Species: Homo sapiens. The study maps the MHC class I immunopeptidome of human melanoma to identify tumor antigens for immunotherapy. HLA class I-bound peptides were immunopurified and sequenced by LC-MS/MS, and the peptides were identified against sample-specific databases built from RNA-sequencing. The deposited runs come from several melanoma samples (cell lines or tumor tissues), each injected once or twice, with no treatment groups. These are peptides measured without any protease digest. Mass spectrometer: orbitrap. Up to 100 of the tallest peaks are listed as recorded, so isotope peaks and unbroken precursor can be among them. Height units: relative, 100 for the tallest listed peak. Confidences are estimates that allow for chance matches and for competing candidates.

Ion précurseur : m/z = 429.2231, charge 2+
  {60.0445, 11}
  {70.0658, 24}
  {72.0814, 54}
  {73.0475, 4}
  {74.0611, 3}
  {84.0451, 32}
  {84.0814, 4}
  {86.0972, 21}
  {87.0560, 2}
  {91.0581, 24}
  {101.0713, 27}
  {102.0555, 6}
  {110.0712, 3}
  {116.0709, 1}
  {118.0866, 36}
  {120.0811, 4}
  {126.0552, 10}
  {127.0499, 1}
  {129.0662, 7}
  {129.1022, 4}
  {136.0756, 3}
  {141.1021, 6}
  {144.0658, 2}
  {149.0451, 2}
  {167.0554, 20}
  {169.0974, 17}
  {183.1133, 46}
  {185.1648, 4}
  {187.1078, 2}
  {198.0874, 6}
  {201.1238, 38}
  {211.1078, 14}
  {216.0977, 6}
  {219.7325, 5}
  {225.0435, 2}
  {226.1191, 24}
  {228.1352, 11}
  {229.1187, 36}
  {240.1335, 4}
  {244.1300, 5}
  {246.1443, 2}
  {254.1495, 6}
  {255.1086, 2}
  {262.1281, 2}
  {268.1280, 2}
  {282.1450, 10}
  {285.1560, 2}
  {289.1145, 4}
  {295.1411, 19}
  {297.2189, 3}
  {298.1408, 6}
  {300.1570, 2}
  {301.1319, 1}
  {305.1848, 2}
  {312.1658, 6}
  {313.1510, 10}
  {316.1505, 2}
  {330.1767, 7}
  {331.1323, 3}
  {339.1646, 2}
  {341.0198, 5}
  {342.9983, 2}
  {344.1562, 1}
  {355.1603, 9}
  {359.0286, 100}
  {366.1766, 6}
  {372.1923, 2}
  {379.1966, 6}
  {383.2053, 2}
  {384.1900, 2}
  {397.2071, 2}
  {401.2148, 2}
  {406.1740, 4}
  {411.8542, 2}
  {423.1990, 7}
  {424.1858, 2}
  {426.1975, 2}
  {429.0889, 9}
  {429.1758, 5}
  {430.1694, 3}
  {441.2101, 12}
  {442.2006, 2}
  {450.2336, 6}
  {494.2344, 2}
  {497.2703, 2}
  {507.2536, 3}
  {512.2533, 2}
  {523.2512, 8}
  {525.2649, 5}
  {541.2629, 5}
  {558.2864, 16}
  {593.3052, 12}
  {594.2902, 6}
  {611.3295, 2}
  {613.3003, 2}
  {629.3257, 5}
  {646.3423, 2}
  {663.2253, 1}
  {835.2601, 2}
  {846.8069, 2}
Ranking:
1. EVAPAGSQV	0.99
Mods: none | Chemical formula: C36H60N10O14 | Theoretical neutral mass: 856.4290 Da | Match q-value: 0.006 | Protein's organism: Homo sapiens
Peak annotations:
* 60.0445 = imm S
* 70.0658 = imm P
* 72.0814 = imm V
* 84.0451 = imm E-H2O
* 101.0713 = imm Q
* 102.0555 = a1
* 118.0866 = y1
* 198.0874 = internal-AGS-H2O
* 201.1238 = a2
* 211.1078 = b2-H2O
* 216.0977 = internal-AGS
* 226.1191 = internal-PAG
* 228.1352 = y2-H2O
* 229.1187 = b2
* 240.1335 = internal-APA
* 246.1443 = y2
* 282.1450 = b3-H2O
* 300.1570 = b3
* 313.1510 = internal-PAGS
* 316.1505 = y3-NH3
* 344.1562 = internal-AGSQ
* 372.1923 = y4-H2O
* 379.1966 = b4-H2O
* 397.2071 = b4
* 441.2101 = internal-PAGSQ
* 450.2336 = b5-H2O
* 497.2703 = a6
* 507.2536 = b6-H2O
* 525.2649 = b6
* 541.2629 = y6-NH3
* 558.2864 = y6
* 594.2902 = b7-H2O
* 629.3257 = y7